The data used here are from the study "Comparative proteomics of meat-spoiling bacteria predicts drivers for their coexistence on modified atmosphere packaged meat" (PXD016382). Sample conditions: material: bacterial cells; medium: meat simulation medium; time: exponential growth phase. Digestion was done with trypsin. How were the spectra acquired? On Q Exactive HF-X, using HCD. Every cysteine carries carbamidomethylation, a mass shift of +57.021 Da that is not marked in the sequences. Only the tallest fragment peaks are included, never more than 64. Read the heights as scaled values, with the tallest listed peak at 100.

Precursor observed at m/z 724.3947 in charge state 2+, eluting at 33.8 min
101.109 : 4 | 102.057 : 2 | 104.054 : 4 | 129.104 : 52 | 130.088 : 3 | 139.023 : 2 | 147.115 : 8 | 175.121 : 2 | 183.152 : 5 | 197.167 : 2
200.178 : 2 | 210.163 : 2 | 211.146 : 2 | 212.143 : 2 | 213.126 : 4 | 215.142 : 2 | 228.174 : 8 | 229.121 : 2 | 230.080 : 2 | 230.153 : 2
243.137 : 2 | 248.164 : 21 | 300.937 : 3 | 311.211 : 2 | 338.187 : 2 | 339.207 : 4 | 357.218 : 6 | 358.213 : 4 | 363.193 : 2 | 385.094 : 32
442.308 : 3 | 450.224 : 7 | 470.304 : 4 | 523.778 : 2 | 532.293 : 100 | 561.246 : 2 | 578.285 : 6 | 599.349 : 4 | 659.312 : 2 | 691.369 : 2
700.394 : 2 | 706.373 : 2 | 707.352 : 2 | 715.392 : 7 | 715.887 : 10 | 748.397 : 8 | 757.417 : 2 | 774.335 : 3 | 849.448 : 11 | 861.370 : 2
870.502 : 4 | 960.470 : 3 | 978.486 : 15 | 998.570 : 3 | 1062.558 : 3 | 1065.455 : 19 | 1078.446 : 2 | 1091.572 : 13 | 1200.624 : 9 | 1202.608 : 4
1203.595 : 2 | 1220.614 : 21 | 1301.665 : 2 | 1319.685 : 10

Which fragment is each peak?
147.115 y1 +K | 248.164 y2 +T | 363.193 y3 +D | 450.224 y4 +S | 578.285 y5 +Q | 691.369 y6 +I | 748.397 y7 +G | 849.448 y8 +T | 978.486 y9 +E | 1091.572 y10 +I | 1220.614 y11 +E | 1319.685 y12 +V | 228.174 b2 +KV | 357.218 b3 +E | 470.304 b4 +I | 599.349 b5 +E | 700.394 b6 +T | 757.417 b7 +G | 870.502 b8 +I | 998.570 b9 +Q | 1200.624 b11 +SD | 1301.665 b12 +T | 129.104 y1-H2O | 130.088 y1-NH3 | 230.153 y2-H2O | 960.470 y9-H2O | 1202.608 y11-H2O | 1203.595 y11-NH3 | 210.163 b2-H2O | 211.146 b2-NH3 | 339.207 b3-H2O | 101.109 a1 | 200.178 a2 | 442.308 a4 | 715.392 precursor-H2O++ | 715.887 precursor-NH3++ | 215.142 int EI-CO | 229.121 int VE | 243.137 int EI | 102.057 Imm-E

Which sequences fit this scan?
KVEIETGIQSDTK
Match probability: 99%

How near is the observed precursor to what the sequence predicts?
We calculate m/z 724.3856, so the error is +12.6 ppm.

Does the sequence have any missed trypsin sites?
Yes, 1: after K1.

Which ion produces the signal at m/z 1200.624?
Assignment for m/z 1200.624: b11, i.e. the first 11 residues (KVEIETGIQSD), charge 1+.